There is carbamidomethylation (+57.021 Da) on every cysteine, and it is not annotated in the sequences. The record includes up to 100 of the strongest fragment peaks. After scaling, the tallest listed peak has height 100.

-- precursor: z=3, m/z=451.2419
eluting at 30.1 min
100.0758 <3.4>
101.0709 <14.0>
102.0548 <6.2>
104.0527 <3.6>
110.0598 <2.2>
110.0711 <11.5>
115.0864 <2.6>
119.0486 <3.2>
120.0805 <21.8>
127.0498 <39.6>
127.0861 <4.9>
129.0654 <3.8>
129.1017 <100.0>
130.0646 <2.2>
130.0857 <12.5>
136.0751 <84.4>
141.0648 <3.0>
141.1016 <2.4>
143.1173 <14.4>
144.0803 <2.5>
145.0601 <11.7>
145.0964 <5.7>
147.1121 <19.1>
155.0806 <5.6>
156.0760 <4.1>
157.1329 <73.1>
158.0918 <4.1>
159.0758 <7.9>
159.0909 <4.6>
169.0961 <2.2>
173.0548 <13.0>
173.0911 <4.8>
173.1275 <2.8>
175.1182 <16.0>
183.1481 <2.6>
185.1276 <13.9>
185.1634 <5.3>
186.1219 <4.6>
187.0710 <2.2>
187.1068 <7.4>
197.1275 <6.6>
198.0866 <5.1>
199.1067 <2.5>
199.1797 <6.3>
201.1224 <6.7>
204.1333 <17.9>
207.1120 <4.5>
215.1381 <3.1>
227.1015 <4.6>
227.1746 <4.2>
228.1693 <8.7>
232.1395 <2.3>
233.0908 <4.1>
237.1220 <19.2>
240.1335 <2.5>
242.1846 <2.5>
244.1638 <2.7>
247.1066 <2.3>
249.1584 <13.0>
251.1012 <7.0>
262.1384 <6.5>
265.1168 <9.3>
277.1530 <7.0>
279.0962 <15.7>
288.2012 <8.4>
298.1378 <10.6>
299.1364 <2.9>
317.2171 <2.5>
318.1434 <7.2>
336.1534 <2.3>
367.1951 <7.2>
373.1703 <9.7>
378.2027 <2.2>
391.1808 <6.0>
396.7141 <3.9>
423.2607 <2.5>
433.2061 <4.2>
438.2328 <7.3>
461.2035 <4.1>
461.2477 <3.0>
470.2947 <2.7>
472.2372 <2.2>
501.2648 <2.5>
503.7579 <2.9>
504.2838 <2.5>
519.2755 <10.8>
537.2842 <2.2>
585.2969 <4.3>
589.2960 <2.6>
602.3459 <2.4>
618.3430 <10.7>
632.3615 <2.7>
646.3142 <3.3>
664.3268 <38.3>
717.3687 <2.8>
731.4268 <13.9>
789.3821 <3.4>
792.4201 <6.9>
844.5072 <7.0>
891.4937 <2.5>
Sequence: GDATYLIVKEDK
Estimated confidence: 99%
Other contenders: -
Molecular formula: C60H98N14O21
Calculated monoisotopic mass: 1350.7031 Da
Mass error: +0.6 ppm
Intensity explained: 36%
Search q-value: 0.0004
Measured neutral mass: 1350.704 Da
Order taken from the database: G1-D2, A3-Y5
Peak assignments:
  129.1017 y1-H2O
  136.0751 imm Y
  147.1121 y1
  731.4268 y6
  173.0548 b2
  130.0857 y1-NH3
  145.0601 a2
  519.2755 y4
  618.3430 y5
  373.1703 y3-H2O
  318.1434 int. ATY-H2O
  844.5072 y7
  262.1384 y2
  102.0548 imm E
  391.1808 y3
  470.2947 int. IVKE
  501.2648 y4-H2O
  336.1534 int. ATY
  472.2372 int. VKED
  378.2027 int. TYL

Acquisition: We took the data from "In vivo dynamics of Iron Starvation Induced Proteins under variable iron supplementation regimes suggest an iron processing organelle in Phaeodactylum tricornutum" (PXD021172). The sample was taken from Phaeodactylum tricornutum. Experimental condition: material: cells. Enzyme: trypsin. The spectra were recorded on Q Exactive Plus.